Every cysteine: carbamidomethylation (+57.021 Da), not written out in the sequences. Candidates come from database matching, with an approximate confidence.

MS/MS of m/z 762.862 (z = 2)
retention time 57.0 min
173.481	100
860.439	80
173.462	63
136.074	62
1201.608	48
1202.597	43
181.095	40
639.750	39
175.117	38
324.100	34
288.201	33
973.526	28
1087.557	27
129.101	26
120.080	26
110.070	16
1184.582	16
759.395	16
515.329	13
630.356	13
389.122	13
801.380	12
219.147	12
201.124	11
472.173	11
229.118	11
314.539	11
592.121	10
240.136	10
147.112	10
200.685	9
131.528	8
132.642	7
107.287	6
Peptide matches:
1. YCNNLTEDNLIR (99%)
Modified residues: only the fixed ones; Chemical formula: C63H101N19O23S; Theoretical neutral mass: 1523.7038 Da; Matched intensity: 47%; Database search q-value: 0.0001; Observed mass: 1523.709 Da
Ions assigned: 860.439 y(7); 136.074 immonium Y; 1201.608 y(10); 175.117 y(1); 324.100 b(2); 288.201 y(2); 973.526 y(8); 1087.557 y(9); 1184.582 y(10)-NH3; 759.395 y(6); 515.329 y(4); 630.356 y(5); 389.122 internal CNN

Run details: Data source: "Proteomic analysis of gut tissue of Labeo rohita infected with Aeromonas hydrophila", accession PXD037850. Species: Labeo rohita. Experimental condition: material: intestine tissue; treatment: vehicle (PBS injection); time: 48 hours post infection. The protein sample was treated with trypsin for digestion. Recorded with HCD fragmentation (instrument: Orbitrap Fusion).